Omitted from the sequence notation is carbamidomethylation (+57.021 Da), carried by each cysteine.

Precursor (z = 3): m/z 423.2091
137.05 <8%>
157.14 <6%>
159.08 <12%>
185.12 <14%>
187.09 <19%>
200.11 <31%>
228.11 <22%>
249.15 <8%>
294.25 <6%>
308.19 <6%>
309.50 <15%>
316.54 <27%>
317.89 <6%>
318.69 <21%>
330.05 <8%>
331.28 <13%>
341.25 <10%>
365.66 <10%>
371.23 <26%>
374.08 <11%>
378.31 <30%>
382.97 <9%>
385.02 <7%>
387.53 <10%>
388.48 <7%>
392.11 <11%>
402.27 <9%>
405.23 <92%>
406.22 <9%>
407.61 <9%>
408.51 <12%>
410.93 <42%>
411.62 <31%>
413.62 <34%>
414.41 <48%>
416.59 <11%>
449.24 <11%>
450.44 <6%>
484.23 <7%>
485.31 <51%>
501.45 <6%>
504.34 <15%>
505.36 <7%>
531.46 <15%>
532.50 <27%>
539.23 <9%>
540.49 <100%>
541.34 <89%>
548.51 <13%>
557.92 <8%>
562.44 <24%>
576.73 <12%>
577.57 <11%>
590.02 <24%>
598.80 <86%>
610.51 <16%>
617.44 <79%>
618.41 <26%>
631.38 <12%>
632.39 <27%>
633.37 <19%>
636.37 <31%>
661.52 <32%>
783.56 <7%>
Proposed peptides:
  ADK[Label:13C(6)15N(2)]PTDFNSEK[Label:13C(6)15N(2)] (confident, 99%)
Theoretical neutral mass: 1266.6063 Da | Mass error: -0.6 ppm | Bonds covered: 5 of 10 | Protein's organism: Staphylococcus aureus | Precursor neutral mass: 1266.605 Da
What each peak is:
371.23 → y3
485.31 → y4
632.39 → y5
598.80 → y10²⁺
187.09 → b2
636.37 → b6
318.69 → b6²⁺
783.56 → b7
449.24 → b8²⁺
402.27 → b4-H2O
159.08 → a2

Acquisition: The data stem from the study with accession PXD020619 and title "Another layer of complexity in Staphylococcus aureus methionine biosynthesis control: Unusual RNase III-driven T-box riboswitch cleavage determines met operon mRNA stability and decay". Taxon: Staphylococcus aureus subsp. aureus str. Newman. The sample was digested using trypsin. Dissociation method: CID. Fragment tolerance: 0.5 m/z.